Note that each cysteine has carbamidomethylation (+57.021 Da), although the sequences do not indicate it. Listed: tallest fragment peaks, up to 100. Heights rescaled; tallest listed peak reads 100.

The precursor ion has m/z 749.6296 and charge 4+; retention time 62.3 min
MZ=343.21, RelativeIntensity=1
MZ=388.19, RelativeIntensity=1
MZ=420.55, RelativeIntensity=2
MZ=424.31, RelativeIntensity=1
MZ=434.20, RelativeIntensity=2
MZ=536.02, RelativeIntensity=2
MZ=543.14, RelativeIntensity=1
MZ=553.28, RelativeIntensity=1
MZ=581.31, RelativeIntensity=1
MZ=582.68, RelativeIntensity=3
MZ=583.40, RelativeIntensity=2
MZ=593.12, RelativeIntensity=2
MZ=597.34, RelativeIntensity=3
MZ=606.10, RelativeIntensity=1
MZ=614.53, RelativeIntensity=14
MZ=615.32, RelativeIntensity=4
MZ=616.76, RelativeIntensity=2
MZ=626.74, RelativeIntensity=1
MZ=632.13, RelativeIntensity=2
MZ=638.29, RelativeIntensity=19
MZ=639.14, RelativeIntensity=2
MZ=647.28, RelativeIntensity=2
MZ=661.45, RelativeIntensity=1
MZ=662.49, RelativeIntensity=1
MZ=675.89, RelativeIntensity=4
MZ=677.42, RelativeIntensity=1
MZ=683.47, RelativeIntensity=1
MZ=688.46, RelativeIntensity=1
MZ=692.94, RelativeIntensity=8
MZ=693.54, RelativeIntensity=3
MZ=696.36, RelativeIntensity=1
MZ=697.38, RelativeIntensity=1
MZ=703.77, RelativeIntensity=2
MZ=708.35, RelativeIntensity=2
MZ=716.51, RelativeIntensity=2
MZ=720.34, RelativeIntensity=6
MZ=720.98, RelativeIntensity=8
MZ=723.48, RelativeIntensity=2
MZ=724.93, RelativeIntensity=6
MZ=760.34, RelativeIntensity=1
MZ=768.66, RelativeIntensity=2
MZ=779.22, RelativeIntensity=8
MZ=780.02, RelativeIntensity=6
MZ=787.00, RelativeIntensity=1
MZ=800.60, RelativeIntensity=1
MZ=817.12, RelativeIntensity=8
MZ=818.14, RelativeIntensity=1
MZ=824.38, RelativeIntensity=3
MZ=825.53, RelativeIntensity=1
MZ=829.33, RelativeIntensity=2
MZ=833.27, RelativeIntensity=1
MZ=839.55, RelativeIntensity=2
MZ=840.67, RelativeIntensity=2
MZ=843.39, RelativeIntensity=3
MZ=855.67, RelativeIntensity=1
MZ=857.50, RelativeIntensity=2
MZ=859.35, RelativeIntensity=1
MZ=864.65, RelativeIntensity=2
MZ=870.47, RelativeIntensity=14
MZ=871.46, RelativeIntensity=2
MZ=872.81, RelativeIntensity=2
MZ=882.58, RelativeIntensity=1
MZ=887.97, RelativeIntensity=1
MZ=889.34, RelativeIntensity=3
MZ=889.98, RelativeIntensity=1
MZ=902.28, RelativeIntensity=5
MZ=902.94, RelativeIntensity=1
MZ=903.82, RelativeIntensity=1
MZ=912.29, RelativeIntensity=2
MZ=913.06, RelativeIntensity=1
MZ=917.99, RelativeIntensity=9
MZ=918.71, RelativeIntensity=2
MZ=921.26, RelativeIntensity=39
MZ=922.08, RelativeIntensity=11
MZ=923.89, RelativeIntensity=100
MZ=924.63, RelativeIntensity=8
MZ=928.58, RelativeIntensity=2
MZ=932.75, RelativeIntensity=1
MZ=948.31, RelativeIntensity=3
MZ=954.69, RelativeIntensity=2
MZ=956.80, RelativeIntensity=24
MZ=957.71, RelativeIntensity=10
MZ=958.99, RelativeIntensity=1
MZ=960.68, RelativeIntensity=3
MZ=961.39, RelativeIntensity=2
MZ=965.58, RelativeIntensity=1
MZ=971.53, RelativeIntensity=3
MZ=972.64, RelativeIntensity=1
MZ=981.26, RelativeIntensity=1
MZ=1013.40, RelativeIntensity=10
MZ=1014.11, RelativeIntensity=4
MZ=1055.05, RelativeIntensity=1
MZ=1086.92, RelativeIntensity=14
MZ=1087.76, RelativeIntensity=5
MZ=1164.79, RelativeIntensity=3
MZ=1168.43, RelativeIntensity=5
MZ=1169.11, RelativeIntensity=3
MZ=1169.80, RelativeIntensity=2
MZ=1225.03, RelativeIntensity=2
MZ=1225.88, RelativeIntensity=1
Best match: VQCCLYFIAPSGHGLKPLDIEFM[+15.9949]KR
Match confidence: 99%
Formula: C135H211N35O36S3
Theoretical neutral mass: 2994.4918 Da
Mass error: -0.8 ppm
Share of listed intensity explained: 50%
Cleavages seen: 10 of 24
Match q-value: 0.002
Observed mass: 2994.489 Da
Residues whose order the peaks leave open: V1-Q2, L5-Y6, P10-K16, P17-D19, I20-E21, F22-R25
Annotation: 597.34 y4 | 839.55 y6 | 1164.79 y9 | 921.26 y16^2+ | 614.53 y16^3+ | 956.80 y17^2+ | 1013.40 y18^2+ | 1086.92 y19^2+ | 817.12 y21^3+ | 870.47 y22^3+ | 923.89 y23^3+ | 824.38 b6 | 971.53 b7 | 708.35 y5-18 | 825.53 b6 isotope | 972.64 b7 isotope

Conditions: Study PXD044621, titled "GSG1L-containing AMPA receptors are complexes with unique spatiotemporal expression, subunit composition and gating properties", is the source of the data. Sample origin: Rattus norvegicus. Recorded for this sample: material: brain membranes; extract: affinity purified protein complexes, in-gel tryptic digest. Enzyme used for proteolysis: trypsin. Measurements were performed with LTQ Orbitrap Elite as the instrument. Fragment tolerance: 0.5 m/z.